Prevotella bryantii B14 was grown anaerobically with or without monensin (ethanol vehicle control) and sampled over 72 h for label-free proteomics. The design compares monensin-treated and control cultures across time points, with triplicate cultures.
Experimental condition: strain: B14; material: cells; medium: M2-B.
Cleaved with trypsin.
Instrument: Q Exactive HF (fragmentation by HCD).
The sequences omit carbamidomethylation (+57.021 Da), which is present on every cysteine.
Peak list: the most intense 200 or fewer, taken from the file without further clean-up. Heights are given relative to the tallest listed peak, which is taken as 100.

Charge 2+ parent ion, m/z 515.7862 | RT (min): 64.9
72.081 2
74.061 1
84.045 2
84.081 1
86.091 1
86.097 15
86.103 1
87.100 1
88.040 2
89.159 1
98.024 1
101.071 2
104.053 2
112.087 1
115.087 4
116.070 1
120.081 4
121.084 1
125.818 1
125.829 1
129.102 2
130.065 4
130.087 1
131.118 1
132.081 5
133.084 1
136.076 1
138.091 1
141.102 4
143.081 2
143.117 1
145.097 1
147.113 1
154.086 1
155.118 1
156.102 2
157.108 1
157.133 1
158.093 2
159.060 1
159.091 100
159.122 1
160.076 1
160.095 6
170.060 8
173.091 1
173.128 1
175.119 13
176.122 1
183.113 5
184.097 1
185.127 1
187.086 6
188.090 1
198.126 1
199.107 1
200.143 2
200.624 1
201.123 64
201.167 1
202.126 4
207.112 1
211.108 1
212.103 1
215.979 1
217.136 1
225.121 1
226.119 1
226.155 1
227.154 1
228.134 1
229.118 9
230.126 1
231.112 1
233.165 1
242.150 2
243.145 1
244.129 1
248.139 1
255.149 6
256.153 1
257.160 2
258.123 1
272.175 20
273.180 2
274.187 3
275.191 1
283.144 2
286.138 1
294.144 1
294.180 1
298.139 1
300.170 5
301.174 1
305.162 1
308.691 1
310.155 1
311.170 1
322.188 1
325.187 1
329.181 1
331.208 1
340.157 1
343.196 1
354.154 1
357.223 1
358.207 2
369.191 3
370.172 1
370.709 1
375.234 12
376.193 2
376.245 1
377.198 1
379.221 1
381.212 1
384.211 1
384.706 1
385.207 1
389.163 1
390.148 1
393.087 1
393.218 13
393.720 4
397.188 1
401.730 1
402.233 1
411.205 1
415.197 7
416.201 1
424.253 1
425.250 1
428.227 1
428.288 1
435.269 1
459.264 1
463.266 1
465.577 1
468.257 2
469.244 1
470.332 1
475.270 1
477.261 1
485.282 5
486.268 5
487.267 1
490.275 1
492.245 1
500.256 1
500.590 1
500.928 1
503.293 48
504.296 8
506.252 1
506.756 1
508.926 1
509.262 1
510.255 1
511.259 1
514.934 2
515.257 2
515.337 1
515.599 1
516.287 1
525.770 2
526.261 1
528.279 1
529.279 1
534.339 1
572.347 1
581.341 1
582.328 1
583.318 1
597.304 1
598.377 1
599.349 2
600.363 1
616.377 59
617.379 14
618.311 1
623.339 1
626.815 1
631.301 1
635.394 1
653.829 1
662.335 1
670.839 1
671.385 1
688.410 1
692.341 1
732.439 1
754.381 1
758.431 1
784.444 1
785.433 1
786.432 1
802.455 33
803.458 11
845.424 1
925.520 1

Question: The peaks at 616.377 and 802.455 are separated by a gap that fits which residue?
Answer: A residue mass of 186.079, that of tryptophan (W), matches the observed gap of 186.078.

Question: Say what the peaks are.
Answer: 175.119 is y1 +R, 274.187 is y2 +V, 375.234 is y3 +T, 503.293 is y4 +Q, 616.377 is y5 +I, 308.691 is y5++, 802.455 is y6 +W, 401.730 is y6++, 229.118 is b2 +DL, 415.197 is b3 +W, 528.279 is b4 +I, 157.108 is y1-H2O, 158.093 is y1-NH3, 257.160 is y2-NH3, 357.223 is y3-H2O, 358.207 is y3-NH3, 485.282 is y4-H2O, 486.268 is y4-NH3, 243.145 is y4-H2O++, 599.349 is y5-NH3, 784.444 is y6-H2O, 785.433 is y6-NH3, 393.218 is y6-NH3++, 211.108 is b2-H2O, 397.188 is b3-H2O, 88.040 is a1, 201.123 is a2, 242.150 is internal IQ, 272.175 is internal LW-CO, 300.170 is internal LW, 311.170 is internal QTV-H2O, 325.187 is internal IQT-H2O, 329.181 is internal QTV, 343.196 is internal IQT, 428.227 is internal WIQ, 529.279 is internal WIQT, 72.081 is imm(V), 74.061 is imm(T), 84.045 is imm(Q-NH3), 86.097 is imm(L/I), 101.071 is imm(Q), 112.087 is imm(R-NH3), 159.091 is imm(W), 87.100 is imm(L/I) isotope, 160.095 is imm(W) isotope, 176.122 is y1 isotope, 202.126 is a2 isotope, 273.180 is internal LW-CO isotope, 275.191 is y2 isotope, 301.174 is internal LW isotope, 393.720 is y6-NH3++ isotope, 402.233 is y6++ isotope, 416.201 is b3 isotope, 487.267 is y4-NH3 isotope, 504.296 is y4 isotope, 617.379 is y5 isotope, 786.432 is y6-NH3 isotope, 803.458 is y6 isotope

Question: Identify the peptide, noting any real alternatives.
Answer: DLWIQTVR, 0.99
Probably mixed in: QFMLESFK [z=2] - 147.113 is y1, 294.180 is y2, 381.212 is y3, 510.255 is y4, 623.339 is y5, 754.381 is y6